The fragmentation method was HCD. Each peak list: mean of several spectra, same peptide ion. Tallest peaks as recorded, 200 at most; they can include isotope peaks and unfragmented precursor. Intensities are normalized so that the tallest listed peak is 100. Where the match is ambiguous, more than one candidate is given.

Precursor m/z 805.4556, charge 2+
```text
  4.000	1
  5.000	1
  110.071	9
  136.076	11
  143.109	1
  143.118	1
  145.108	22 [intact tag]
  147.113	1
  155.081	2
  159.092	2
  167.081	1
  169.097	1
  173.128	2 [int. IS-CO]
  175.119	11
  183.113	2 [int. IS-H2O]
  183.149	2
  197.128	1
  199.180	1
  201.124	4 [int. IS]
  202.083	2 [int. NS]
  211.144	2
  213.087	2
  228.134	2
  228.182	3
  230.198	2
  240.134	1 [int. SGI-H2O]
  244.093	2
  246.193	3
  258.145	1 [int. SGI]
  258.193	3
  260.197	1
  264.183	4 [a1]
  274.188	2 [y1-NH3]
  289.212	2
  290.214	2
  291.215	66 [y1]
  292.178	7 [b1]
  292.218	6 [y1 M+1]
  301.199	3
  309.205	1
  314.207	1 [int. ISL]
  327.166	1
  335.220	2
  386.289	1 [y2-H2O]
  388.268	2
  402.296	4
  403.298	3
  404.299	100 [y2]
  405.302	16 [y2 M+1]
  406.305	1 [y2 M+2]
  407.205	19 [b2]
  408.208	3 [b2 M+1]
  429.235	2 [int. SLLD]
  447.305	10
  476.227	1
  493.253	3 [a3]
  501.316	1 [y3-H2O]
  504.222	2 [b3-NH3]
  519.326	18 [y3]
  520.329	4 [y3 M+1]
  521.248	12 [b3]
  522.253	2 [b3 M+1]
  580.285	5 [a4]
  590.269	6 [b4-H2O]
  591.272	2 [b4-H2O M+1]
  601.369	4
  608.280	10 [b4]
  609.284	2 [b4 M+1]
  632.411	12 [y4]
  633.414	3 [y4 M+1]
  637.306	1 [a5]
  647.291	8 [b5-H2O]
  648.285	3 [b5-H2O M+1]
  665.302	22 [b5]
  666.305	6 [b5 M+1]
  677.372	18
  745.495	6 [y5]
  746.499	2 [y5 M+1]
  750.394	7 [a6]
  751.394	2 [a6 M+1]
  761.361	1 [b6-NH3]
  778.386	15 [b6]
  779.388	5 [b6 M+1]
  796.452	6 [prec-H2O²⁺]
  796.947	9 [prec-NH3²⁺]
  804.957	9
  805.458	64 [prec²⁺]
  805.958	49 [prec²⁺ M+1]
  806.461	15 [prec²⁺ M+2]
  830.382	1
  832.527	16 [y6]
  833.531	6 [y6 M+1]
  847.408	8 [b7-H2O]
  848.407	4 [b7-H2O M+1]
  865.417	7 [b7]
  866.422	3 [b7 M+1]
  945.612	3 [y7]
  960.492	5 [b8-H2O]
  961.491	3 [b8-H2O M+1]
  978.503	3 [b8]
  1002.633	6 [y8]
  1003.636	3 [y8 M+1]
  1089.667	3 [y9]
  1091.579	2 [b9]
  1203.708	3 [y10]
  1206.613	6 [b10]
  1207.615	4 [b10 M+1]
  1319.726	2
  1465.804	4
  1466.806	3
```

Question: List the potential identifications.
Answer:
#1 (+144.10)-FDNSGISLLDIK(+144.10) - near certain, 99%

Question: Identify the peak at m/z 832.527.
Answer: The annotation at m/z 832.527 is y6, which stands for the last 6 residues (SLLDIK), charge 1+.

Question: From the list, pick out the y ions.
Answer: y1, y2, y3, y4, y5, y6, y7, y8, y9 and y10.